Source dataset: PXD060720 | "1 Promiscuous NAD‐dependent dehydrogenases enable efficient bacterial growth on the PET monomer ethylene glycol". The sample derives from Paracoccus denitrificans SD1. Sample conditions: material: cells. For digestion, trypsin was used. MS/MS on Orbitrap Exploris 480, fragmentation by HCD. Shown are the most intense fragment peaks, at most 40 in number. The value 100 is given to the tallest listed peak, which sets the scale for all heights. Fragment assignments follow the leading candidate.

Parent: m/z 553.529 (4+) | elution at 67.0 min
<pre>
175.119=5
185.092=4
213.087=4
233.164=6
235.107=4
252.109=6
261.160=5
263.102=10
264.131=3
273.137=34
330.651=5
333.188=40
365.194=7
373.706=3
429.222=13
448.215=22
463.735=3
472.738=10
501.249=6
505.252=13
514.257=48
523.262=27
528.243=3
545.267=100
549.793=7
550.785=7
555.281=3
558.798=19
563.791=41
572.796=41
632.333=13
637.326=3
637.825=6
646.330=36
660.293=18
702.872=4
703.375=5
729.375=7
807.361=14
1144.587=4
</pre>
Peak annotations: 175.119 = y1+, 185.092 = int. DP-CO, 213.087 = int. DP, 233.164 = int. FL-CO, 235.107 = int. FD-CO, 252.109 = b2+, 261.160 = int. FL, 263.102 = int. FD, 264.131 = y5-H2O++, 273.137 = y5++, 330.651 = y6++, 333.188 = y3+, 365.194 = b3+, 429.222 = b7++, 448.215 = y4+, 463.735 = b8-H2O++, 472.738 = b8++, 514.257 = b9-H2O++, 523.262 = b9++, 528.243 = y5-NH3+, 545.267 = y5+, 563.791 = b10-H2O++, 572.796 = b10++, 637.326 = b11-H2O++, 646.330 = b11++, 660.293 = y6+, 702.872 = b12++, 703.375 = b12++ iso1, 729.375 = b6+, 807.361 = y7+, 1144.587 = b10+
Possible peptides:
* HNLINHQSTVFLFDPDTGR (confident, 99%)
Modifications: none
Chemical formula: C98H147N29O30
Monoisotopic mass: 2210.0869 Da
Share of listed intensity explained: 87%
Protein: Iminosuccinate reductase (bhcD, A1B8Z0)
Measured neutral mass: 2210.087 Da
Order not fixed by the main ion series: H1-N2, I4-H6, T17-G18